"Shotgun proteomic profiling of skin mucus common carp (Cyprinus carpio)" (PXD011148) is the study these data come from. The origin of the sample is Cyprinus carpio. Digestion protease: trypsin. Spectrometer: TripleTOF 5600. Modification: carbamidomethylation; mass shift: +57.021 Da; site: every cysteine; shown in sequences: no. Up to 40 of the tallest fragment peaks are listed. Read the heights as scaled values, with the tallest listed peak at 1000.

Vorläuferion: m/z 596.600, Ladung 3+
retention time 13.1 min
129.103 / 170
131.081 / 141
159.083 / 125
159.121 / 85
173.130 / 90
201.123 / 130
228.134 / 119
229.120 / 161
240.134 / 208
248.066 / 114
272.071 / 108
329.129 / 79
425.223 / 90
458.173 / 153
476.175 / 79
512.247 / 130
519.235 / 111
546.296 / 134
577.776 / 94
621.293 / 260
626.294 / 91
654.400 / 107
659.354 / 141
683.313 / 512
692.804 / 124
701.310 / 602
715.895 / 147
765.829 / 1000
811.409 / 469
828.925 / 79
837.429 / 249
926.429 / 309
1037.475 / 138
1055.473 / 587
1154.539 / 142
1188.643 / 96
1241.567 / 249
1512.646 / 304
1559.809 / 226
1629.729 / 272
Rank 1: GTVECSVEDKGNSSYR
Estimated confidence: 0.99
PTMs: only the fixed ones
Calculated monoisotopic mass: 1786.7792 Da
Share of listed intensity explained: 74%
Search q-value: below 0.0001
Neutral mass: 1786.778 Da
Assignments:
- y3, 425.22
- y4, 512.25
- y5, 626.29
- y6, 683.31
- y7, 811.41
- y8, 926.43
- y9, 1055.47
- y10, 1154.54
- y10(2+), 577.78
- y11, 1241.57
- y11(2+), 621.29
- y12(2+), 701.31
- y13(2+), 765.83
- y14, 1629.73
- y9-H2O, 1037.48
- y9-H2O(2+), 519.24
- y12-NH3(2+), 692.80
- y13-H2O, 1512.65
- b3-H2O, 240.13
- a2, 131.08
- internal-TV-CO, 173.13
- internal-TV, 201.12
- internal-VE, 229.12